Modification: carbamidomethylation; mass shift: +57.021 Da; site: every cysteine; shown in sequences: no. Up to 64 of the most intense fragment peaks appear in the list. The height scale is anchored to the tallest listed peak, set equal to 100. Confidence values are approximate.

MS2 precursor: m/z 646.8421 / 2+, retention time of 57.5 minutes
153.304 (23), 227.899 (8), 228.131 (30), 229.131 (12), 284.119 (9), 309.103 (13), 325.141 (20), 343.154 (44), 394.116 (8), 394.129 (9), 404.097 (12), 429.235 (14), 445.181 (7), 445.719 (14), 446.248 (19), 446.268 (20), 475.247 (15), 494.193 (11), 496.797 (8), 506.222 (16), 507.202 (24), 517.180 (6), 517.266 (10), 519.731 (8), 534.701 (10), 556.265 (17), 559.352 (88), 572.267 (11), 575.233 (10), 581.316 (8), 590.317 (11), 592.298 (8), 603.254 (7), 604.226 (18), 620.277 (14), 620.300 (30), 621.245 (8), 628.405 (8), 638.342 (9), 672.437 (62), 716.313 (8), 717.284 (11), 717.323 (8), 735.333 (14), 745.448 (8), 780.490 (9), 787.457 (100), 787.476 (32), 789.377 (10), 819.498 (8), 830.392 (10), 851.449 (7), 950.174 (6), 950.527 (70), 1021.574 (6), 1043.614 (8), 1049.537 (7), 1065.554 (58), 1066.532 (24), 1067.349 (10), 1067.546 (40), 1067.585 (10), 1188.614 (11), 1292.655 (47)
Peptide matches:
* NLDYDLIITGR (0.99)
Theoretical neutral mass: 1291.6772 Da
Precursor mass error: -5.9 ppm
Explained intensity: 45%
Cleavages seen: 6 of 10
Measured neutral mass: 1291.670 Da
Fragment assignments: y7 at 787.457; y5 at 559.352; y8 at 950.527; y6 at 672.437; y9 at 1065.554; b3 at 343.154; b2 at 228.131; y4 at 446.268; b5-NH3 at 604.226; b4 at 506.222; b7-NH3 at 830.392; b5 at 621.245; b6-H2O at 716.313; y10-NH3 2+ at 581.316

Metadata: Protease: trypsin.